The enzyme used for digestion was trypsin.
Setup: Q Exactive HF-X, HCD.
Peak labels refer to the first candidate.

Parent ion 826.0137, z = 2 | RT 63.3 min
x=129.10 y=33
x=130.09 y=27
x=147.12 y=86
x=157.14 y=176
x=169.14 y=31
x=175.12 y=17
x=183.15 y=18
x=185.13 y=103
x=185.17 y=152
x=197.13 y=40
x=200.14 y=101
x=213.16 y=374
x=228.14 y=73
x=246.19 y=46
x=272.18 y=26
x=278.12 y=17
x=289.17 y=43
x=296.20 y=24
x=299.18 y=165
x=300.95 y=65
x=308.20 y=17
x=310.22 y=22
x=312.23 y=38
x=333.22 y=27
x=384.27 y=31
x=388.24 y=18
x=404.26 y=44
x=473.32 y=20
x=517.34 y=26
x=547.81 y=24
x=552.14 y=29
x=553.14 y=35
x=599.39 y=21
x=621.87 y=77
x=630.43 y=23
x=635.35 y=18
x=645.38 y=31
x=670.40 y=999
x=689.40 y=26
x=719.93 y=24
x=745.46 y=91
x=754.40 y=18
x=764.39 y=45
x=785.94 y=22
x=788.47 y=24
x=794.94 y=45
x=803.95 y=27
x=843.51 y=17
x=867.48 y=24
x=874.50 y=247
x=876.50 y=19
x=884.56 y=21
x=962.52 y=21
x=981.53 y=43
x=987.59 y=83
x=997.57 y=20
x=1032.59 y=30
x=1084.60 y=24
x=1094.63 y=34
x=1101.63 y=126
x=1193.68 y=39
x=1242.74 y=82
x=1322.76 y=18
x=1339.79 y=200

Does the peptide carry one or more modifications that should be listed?
No modifications to list.

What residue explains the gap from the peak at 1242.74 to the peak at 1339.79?
The spacing of 97.05 matches proline (P), whose residue mass is 97.05.

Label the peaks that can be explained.
147.12 y1 +K; 246.19 y2 +V; 473.32 y4 +NL; 1032.59 y9; 1242.74 y11 +PL; 621.87 y11^2+; 1339.79 y12 +P; 670.40 y12^2+; 719.93 y13^2+ +V; 213.16 b2 +IV; 312.23 b3 +V; 129.10 y1-H2O; 130.09 y1-NH3; 1322.76 y12-NH3; 185.17 a2; 169.14 internal-VP-CO; 197.13 internal-VP; 200.14 internal-IN-CO; 228.14 internal-IN; 296.20 internal-VVP; 308.20 internal-PPL

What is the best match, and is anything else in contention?
IVVPPLGNQFINLVK
Reliability: near certain
Lower-ranked matches: none in contention

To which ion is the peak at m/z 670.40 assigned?
The ion y12^2+ accounts for m/z 670.40: the last 12 residues (PPLGNQFINLVK), charge 2+.

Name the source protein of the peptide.
Amino acid ABC transporter permease (glnM, A0A1D2LU45, Brochothrix thermosphacta), residues 141 to 155.